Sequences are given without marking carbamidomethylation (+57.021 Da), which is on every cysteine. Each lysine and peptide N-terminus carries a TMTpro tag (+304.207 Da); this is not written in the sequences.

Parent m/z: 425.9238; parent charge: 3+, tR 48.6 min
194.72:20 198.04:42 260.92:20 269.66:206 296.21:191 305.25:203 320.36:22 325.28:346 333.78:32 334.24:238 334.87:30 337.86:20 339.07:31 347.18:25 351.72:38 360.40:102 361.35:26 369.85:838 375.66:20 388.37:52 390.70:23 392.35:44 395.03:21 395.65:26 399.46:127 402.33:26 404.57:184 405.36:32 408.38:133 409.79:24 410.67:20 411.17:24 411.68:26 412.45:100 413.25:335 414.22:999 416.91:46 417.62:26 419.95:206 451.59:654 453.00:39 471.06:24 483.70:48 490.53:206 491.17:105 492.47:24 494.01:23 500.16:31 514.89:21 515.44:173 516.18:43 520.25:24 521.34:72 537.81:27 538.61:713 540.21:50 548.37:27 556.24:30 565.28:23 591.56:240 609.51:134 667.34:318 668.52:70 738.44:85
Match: TFGGGTK [75%]
Fragment annotation: y3 2+ at 305.25, b6-H2O 2+ at 404.57, b6 2+ at 413.25, y1 at 451.59, y3-H2O at 591.56, y3 at 609.51, b4 at 667.34, b4 isotope at 668.52

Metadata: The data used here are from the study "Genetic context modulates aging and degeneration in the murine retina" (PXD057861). Organism of origin: Mus musculus. Recorded for this sample: material: retina; mixed conditions: nine mouse strains at 4, 12 and 18 months, both sexes, plus pooled carrier channel. Proteins were proteolysed with trypsin. The instrument in this experiment was Orbitrap Eclipse; ions were fragmented by CID. MS2 resolution: low (0.5 m/z tolerance).